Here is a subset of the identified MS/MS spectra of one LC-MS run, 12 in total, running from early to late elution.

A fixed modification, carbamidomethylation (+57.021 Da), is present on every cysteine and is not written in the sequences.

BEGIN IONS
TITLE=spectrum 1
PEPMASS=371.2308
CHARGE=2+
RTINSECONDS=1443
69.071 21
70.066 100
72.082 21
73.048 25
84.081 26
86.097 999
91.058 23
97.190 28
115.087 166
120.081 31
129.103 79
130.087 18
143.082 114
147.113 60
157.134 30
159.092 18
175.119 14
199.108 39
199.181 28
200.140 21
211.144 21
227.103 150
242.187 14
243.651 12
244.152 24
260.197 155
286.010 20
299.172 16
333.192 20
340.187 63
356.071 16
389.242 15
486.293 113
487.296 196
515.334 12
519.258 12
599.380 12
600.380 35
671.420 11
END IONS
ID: AAIPELK
Match probability: 0.99
Modifications: none
Formula: C34H60N8O10
Cleavages seen: 5 of 6
Observed mass: 740.447 Da
Fragment assignments:
147.113 y(1)
260.197 y(2)
389.242 y(3)
486.293 y(4)
243.651 y(4)^2+
599.380 y(5)
143.082 b(2)
129.103 y(1)-H2O
130.087 y(1)-NH3
242.187 y(2)-H2O
115.087 a(2)
199.108 PE-CO internal
211.144 IP internal
227.103 PE internal
340.187 IPE internal
70.066 immonium P
84.081 immonium K-NH3
86.097 immonium L/I

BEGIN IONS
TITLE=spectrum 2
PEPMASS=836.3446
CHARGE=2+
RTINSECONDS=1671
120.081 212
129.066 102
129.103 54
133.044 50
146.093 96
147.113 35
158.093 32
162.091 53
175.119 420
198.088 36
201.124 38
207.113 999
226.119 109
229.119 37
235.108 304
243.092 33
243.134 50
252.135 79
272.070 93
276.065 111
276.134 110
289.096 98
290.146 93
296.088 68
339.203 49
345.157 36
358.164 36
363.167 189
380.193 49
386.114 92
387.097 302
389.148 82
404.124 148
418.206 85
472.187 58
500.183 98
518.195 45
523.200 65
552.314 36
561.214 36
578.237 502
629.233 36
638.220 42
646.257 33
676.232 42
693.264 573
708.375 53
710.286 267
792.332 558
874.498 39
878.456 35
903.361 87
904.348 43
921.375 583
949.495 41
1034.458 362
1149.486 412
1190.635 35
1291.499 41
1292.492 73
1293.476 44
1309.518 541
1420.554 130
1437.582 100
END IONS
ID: SFQCDLEVDCQDR
Match probability: 0.99
Modifications: only the fixed ones
Formula: C66H102N20O27S2
Cleavages seen: 11 of 12
Observed mass: 1670.675 Da
Fragment assignments:
175.119 y(1)
290.146 y(2)
418.206 y(3)
578.237 y(4)
693.264 y(5)
792.332 y(6)
921.375 y(7)
1034.458 y(8)
1149.486 y(9)
1309.518 y(10)
1437.582 y(11)
235.108 b(2)
363.167 b(3)
523.200 b(4)
638.220 b(5)
158.093 y(1)-NH3
561.214 y(4)-NH3
676.232 y(5)-NH3
903.361 y(7)-H2O
904.348 y(7)-NH3
1291.499 y(10)-H2O
1292.492 y(10)-NH3
646.257 y(10)-H2O^2+
1420.554 y(11)-NH3
710.286 y(11)-H2O^2+
345.157 b(3)-H2O
207.113 a(2)
201.124 DL-CO internal
229.119 DL internal
243.134 LE internal
276.065 CD internal
276.134 FQ internal
289.096 QC internal
358.164 DLE internal
389.148 CDL internal
404.124 QCD internal
518.195 CDLE internal
120.081 immonium F
133.044 immonium C(cam)

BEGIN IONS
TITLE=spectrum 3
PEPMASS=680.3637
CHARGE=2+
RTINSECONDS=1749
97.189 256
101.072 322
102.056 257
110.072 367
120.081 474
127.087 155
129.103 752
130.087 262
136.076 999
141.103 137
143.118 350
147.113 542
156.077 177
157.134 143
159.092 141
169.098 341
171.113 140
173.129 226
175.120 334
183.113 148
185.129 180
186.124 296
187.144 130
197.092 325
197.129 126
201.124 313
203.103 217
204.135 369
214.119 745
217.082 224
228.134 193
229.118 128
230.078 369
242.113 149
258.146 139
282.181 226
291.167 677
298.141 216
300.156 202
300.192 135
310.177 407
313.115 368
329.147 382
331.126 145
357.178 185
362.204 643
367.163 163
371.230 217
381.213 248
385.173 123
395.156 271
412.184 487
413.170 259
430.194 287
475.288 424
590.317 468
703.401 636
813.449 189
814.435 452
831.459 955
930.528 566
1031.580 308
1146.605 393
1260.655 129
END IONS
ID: VNDTVQLDIASGK
Match probability: 0.99
Modifications: none
Formula: C57H98N16O22
Cleavages seen: 12 of 12
Observed mass: 1358.713 Da
Fragment assignments:
147.113 y(1)
204.135 y(2)
291.167 y(3)
362.204 y(4)
475.288 y(5)
590.317 y(6)
703.401 y(7)
831.459 y(8)
930.528 y(9)
1031.580 y(10)
1146.605 y(11)
1260.655 y(12)
214.119 b(2)
329.147 b(3)
430.194 b(4)
129.103 y(1)-H2O
130.087 y(1)-NH3
813.449 y(8)-H2O
814.435 y(8)-NH3
197.092 b(2)-NH3
412.184 b(4)-H2O
413.170 b(4)-NH3
186.124 a(2)
157.134 IA-CO internal
173.129 TV-CO internal
183.113 TV-H2O internal
185.129 IA internal
201.124 TV internal
217.082 DT internal
228.134 VQ internal
229.118 LD internal
230.078 ND internal
300.156 DIA internal
313.115 NDT-H2O internal
331.126 NDT internal
357.178 QLD internal
101.072 immonium Q

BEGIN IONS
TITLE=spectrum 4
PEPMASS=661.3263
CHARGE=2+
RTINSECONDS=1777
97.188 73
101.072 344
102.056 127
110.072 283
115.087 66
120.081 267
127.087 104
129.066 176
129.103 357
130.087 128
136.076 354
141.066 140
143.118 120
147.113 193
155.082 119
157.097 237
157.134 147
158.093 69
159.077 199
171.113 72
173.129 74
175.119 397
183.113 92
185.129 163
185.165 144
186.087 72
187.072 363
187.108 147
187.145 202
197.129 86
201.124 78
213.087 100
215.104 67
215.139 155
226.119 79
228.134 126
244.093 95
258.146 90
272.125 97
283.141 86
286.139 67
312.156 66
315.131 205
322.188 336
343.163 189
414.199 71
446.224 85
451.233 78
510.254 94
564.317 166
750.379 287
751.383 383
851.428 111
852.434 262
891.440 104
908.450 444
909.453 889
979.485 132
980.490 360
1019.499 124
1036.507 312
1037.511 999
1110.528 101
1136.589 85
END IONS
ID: ADVGAGTGELEFR
Match probability: 0.99
Modifications: none
Formula: C56H88N16O21
Cleavages seen: 10 of 12
Observed mass: 1320.638 Da
Fragment assignments:
175.119 y(1)
322.188 y(2)
451.233 y(3)
564.317 y(4)
750.379 y(6)
851.428 y(7)
908.450 y(8)
979.485 y(9)
1036.507 y(10)
187.072 b(2)
286.139 b(3)
343.163 b(4)
414.199 b(5)
158.093 y(1)-NH3
159.077 a(2)
258.146 a(3)
186.087 GAG internal
228.134 VGA internal
272.125 DVG internal
102.056 immonium E
120.081 immonium F

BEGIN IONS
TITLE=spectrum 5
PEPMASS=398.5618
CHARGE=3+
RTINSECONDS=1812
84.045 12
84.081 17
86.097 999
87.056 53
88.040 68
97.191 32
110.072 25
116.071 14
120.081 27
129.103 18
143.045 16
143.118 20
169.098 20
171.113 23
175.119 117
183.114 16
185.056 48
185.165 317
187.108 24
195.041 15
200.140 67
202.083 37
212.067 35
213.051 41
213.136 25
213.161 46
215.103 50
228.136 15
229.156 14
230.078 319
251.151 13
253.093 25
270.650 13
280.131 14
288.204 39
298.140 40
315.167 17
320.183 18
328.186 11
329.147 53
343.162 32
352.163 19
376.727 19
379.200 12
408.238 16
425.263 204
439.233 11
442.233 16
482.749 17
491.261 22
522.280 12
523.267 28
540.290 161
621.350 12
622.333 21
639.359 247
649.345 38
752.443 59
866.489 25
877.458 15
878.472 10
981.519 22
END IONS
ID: LVDNIVDHLR
Match probability: 0.99
Modifications: none
Formula: C52H88N16O16
Cleavages seen: 8 of 9
Observed mass: 1192.664 Da
Fragment assignments:
175.119 y(1)
288.204 y(2)
425.263 y(3)
213.136 y(3)^2+
540.290 y(4)
270.650 y(4)^2+
639.359 y(5)
320.183 y(5)^2+
752.443 y(6)
376.727 y(6)^2+
866.489 y(7)
981.519 y(8)
491.261 y(8)^2+
213.161 b(2)
328.186 b(3)
442.233 b(4)
408.238 y(3)-NH3
522.280 y(4)-H2O
523.267 y(4)-NH3
621.350 y(5)-H2O
622.333 y(5)-NH3
482.749 y(8)-NH3^2+
185.165 a(2)
187.108 VD-CO internal
200.140 NI-CO internal
202.083 DN-CO internal
215.103 VD internal
228.136 NI internal
230.078 DN internal
251.151 HL internal
253.093 DH internal
329.147 VDN internal
343.162 DNI internal
352.163 VDH internal
86.097 immonium L/I
87.056 immonium N
88.040 immonium D
110.072 immonium H

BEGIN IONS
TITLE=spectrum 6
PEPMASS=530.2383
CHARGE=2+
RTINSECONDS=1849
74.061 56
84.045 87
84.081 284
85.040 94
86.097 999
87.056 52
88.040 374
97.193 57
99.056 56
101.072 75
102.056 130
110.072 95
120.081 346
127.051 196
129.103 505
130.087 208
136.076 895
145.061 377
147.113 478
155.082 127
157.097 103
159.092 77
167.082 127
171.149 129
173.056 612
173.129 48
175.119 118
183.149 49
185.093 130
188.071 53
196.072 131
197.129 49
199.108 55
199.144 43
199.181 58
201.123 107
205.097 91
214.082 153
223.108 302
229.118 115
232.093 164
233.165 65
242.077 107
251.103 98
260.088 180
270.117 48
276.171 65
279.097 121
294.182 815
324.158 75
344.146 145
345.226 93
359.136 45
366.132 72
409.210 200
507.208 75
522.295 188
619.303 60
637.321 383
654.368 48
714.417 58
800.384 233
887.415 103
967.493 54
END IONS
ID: DGSYDLDFK
Match probability: 0.99
Modifications: none
Formula: C47H66N10O18
Cleavages seen: 7 of 8
Observed mass: 1058.462 Da
Fragment assignments:
147.113 y(1)
294.182 y(2)
409.210 y(3)
522.295 y(4)
637.321 y(5)
800.384 y(6)
887.415 y(7)
173.056 b(2)
260.088 b(3)
129.103 y(1)-H2O
130.087 y(1)-NH3
276.171 y(2)-H2O
619.303 y(5)-H2O
242.077 b(3)-H2O
88.040 a(1)
145.061 a(2)
232.093 a(3)
201.123 DL-CO internal
223.108 SY-CO internal
229.118 DL internal
251.103 SY internal
279.097 YD internal
344.146 DLD internal
366.132 SYD internal
507.208 YDLD internal
84.081 immonium K-NH3
86.097 immonium L/I
120.081 immonium F
136.076 immonium Y

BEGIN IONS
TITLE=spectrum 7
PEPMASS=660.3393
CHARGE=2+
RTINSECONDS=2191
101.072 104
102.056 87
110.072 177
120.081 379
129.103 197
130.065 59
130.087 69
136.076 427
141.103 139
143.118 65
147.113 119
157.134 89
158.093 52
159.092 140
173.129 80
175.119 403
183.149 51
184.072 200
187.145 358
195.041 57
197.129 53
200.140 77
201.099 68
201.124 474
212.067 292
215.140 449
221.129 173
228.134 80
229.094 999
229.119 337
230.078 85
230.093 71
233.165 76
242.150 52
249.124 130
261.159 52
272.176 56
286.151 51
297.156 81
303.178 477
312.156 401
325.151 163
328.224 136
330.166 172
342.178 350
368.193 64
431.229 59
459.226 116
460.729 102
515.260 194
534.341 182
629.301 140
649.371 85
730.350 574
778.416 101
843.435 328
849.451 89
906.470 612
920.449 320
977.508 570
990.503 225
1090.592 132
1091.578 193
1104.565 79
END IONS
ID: DLTFITNPDQR
Match probability: 0.99
Modifications: none
Formula: C57H90N16O20
Cleavages seen: 8 of 10
Observed mass: 1318.664 Da
Fragment assignments:
175.119 y(1)
303.178 y(2)
515.260 y(4)
629.301 y(5)
730.350 y(6)
843.435 y(7)
990.503 y(8)
229.119 b(2)
330.166 b(3)
158.093 y(1)-NH3
286.151 y(2)-NH3
312.156 b(3)-H2O
459.226 b(4)-H2O
201.124 a(2)
101.072 immonium Q
120.081 immonium F

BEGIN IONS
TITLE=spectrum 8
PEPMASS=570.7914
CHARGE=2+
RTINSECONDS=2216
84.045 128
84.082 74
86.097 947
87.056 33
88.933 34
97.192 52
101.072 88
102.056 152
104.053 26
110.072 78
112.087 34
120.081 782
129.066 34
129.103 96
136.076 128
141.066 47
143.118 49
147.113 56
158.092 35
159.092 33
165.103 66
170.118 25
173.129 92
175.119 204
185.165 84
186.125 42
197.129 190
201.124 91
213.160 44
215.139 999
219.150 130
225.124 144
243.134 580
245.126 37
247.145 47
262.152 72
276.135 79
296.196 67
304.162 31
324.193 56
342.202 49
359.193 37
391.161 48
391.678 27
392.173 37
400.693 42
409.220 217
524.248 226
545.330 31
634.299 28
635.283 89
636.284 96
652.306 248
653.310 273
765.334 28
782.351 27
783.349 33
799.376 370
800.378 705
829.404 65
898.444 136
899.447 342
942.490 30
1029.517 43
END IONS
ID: ELVFQDFSR
Match probability: 0.99
Modifications: none
Formula: C52H77N13O16
Cleavages seen: 7 of 8
Observed mass: 1139.568 Da
Fragment assignments:
175.119 y(1)
262.152 y(2)
409.220 y(3)
524.248 y(4)
652.306 y(5)
799.376 y(6)
898.444 y(7)
243.134 b(2)
342.202 b(3)
158.092 y(1)-NH3
245.126 y(2)-NH3
634.299 y(5)-H2O
635.283 y(5)-NH3
782.351 y(6)-NH3
391.678 y(6)-NH3^2+
225.124 b(2)-H2O
324.193 b(3)-H2O
102.056 a(1)
215.139 a(2)
185.165 LV-CO internal
213.160 LV internal
219.150 VF-CO internal
247.145 VF internal
276.135 FQ internal
391.161 FQD internal
84.045 immonium E-H2O
86.097 immonium L/I
101.072 immonium Q
112.087 immonium R-NH3
120.081 immonium F

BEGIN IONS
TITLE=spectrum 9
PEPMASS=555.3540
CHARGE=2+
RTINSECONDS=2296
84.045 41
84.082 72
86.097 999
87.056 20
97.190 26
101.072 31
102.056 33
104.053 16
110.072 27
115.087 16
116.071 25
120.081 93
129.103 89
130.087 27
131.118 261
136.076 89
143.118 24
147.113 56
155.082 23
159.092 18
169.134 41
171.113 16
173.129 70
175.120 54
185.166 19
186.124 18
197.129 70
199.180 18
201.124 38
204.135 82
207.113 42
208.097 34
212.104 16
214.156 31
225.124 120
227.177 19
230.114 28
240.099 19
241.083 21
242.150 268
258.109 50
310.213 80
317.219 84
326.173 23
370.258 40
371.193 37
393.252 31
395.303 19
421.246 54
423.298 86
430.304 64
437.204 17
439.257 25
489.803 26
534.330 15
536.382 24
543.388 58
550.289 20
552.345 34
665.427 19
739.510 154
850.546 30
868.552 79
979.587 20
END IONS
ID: LQEPVLLLGK
Match probability: 0.99
Modifications: none
Formula: C52H92N12O14
Cleavages seen: 7 of 9
Observed mass: 1108.693 Da
Fragment assignments:
147.113 y(1)
204.135 y(2)
317.219 y(3)
430.304 y(4)
543.388 y(5)
739.510 y(7)
370.258 y(7)^2+
868.552 y(8)
242.150 b(2)
371.193 b(3)
129.103 y(1)-H2O
130.087 y(1)-NH3
186.124 y(2)-H2O
850.546 y(8)-H2O
979.587 y(9)-NH3
489.803 y(9)-H2O^2+
225.124 b(2)-NH3
550.289 b(5)-NH3
214.156 a(2)
143.118 LG-CO internal
169.134 PV-CO internal
171.113 LG internal
197.129 PV internal
199.180 LL-CO internal
227.177 LL internal
230.114 QE-CO internal
240.099 QE-H2O internal
258.109 QE internal
310.213 PVL internal
326.173 EPV internal
423.298 PVLL internal
439.257 EPVL internal
536.382 PVLLL internal
84.045 immonium E-H2O
84.082 immonium K-NH3
86.097 immonium L/I
101.072 immonium Q
102.056 immonium E

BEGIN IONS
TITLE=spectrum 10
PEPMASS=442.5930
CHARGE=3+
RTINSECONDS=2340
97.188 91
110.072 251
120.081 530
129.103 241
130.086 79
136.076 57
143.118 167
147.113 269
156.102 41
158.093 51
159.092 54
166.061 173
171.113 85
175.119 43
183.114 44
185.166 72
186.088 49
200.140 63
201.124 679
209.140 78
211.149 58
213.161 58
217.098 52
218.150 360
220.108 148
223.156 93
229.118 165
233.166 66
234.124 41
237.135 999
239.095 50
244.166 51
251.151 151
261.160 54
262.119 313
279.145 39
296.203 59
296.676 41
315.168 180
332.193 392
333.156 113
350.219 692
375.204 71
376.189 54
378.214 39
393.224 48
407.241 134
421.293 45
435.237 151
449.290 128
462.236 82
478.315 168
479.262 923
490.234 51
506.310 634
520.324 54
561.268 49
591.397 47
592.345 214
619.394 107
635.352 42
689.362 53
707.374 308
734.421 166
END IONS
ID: VHLVGIDIFNAK
Match probability: 0.99
Modifications: none
Formula: C62H100N16O16
Cleavages seen: 10 of 11
Observed mass: 1324.757 Da
Fragment assignments:
147.113 y(1)
218.150 y(2)
332.193 y(3)
479.262 y(4)
592.345 y(5)
296.676 y(5)^2+
707.374 y(6)
237.135 b(2)
350.219 b(3)
449.290 b(4)
506.310 b(5)
619.394 b(6)
734.421 b(7)
129.103 y(1)-H2O
130.086 y(1)-NH3
200.140 y(2)-H2O
201.124 y(2)-NH3
315.168 y(3)-NH3
462.236 y(4)-NH3
689.362 y(6)-H2O
209.140 a(2)
421.293 a(4)
478.315 a(5)
591.397 a(6)
143.118 GI-CO internal
158.093 NA-CO internal
171.113 GI internal
185.166 LV-CO internal
186.088 NA internal
213.161 LV internal
223.156 HL-CO internal
229.118 ID internal
233.166 IF-CO internal
234.124 FN-CO internal
251.151 HL internal
261.160 IF internal
262.119 FN internal
333.156 FNA internal
375.204 IFN internal
376.189 DIF internal
407.241 HLVG internal
490.234 DIFN internal
110.072 immonium H
120.081 immonium F

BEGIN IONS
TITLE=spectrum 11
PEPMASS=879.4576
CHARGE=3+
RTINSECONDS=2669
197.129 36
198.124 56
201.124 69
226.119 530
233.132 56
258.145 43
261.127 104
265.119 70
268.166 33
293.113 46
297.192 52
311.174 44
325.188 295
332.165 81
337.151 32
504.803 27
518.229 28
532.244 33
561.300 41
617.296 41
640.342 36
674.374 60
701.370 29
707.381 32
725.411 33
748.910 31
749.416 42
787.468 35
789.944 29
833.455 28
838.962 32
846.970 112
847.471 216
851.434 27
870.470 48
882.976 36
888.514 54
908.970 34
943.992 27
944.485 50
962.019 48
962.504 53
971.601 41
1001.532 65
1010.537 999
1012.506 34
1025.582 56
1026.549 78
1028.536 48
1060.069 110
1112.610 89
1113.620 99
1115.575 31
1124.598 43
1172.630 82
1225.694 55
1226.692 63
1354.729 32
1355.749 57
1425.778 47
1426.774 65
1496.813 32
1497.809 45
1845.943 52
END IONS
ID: YEPQVPGTWEVQVDVIRPGPVDR
Match probability: 0.90
Modifications: none
Formula: C119H182N32O36
Cleavages seen: 9 of 22
Observed mass: 2635.351 Da
Fragment assignments:
640.342 y(6)
504.803 y(9)^2+
725.411 y(13)^2+
789.944 y(14)^2+
882.976 y(15)^2+
962.019 y(17)^2+
1010.537 y(18)^2+
1060.069 y(19)^2+
1172.630 y(21)^2+
293.113 b(2)
518.229 b(4)
617.296 b(5)
1001.532 y(18)-H2O^2+
1115.575 b(20)-H2O^2+
265.119 a(2)
325.188 PQV internal
Probable second peptide in the scan: M[+15.9949]LAAELSHTLLSLGER (2+, m/z 878.97): b(2) 261.127, b(3) 332.165, b(5) 532.244, y(5) 561.300, y(7) 787.468, y(8) 888.514, y(9) 1025.582, y(10) 1112.610, y(11) 1225.694, y(12) 1354.729, y(13) 1425.778, y(14) 1496.813

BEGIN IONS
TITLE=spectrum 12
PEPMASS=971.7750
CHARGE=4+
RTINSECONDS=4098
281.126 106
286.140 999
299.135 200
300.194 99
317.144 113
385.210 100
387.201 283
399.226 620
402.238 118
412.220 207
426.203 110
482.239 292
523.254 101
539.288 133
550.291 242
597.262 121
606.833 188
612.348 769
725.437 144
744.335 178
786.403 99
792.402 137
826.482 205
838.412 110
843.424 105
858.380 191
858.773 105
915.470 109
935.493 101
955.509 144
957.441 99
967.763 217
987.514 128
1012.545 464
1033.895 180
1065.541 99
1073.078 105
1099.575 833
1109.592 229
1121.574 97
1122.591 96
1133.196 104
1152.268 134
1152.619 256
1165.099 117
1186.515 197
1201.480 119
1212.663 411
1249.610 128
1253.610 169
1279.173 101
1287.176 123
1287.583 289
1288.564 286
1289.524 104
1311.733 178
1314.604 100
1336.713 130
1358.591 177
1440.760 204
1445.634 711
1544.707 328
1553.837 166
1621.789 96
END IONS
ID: AGTSIENIDEDFRNGLKLMLLLEVISGETLPKPDR
Match probability: 0.90
Modifications: none
Formula: C170H283N45O56S
Cleavages seen: 15 of 34
Observed mass: 3883.071 Da
Fragment assignments:
387.201 y(3)
612.348 y(5)
725.437 y(6)
826.482 y(7)
955.509 y(8)
1012.545 y(9)
1099.575 y(10)
550.291 y(10)^2+
1212.663 y(11)
606.833 y(11)^2+
1311.733 y(12)
1440.760 y(13)
1553.837 y(14)
1152.268 y(30)^3+
317.144 b(4)
786.403 b(8)
987.514 b(18)^2+
1287.176 b(23)^2+
1336.713 b(24)^2+
299.135 b(4)-H2O
412.220 b(5)-H2O
1544.707 b(14)-H2O
300.194 VIS internal
Probable second peptide in the scan: DAVIVSATNDVNFDGSYR (2+, m/z 971.96): b(3) 286.140, b(4) 399.226, y(4) 482.239, y(5) 597.262, y(6) 744.335, y(7) 858.380, y(8) 957.441, y(10) 1186.515, y(13) 1445.634

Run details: The protease used was trypsin. Mass spectrometer used: Q Exactive HF.